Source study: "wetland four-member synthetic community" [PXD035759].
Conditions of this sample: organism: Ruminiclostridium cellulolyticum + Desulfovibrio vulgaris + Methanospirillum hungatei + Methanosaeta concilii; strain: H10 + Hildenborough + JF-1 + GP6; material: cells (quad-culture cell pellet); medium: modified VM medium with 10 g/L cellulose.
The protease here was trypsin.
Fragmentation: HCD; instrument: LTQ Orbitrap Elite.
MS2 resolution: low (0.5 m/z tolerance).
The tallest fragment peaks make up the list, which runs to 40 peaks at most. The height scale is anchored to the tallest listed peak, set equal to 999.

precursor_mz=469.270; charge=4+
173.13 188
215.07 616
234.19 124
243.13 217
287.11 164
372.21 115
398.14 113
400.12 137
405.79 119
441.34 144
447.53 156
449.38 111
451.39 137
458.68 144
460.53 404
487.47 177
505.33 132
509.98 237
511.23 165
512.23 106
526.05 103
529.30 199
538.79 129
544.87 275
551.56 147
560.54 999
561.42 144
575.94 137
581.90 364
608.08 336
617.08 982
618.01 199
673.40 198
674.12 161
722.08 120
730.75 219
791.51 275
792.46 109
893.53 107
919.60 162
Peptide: LEGDNLLTVKGTKGTLSK
Confidence: confident, 99%
Modifications: none
Theoretical neutral mass: 1873.0520 Da
Protein match: Large ribosomal subunit protein uL6 (rplF, B8I7Z4)
Residues: 19-36
Protein's organism: Ruminiclostridium cellulolyticum
Peak assignments: {"215.07": "a2", "234.19": "y2", "243.13": "b2", "460.53": "y9^2+", "487.47": "y14^3+ or y5-H2O", "505.33": "y5", "509.98": "y10^2+", "511.23": "b5-H2O", "529.30": "b5", "544.87": "y16^3+", "560.54": "y11^2+", "608.08": "y12-H2O^2+", "617.08": "y12^2+", "673.40": "y13^2+", "730.75": "y14^2+", "791.51": "y8", "792.46": "y8 isotope", "919.60": "y9"}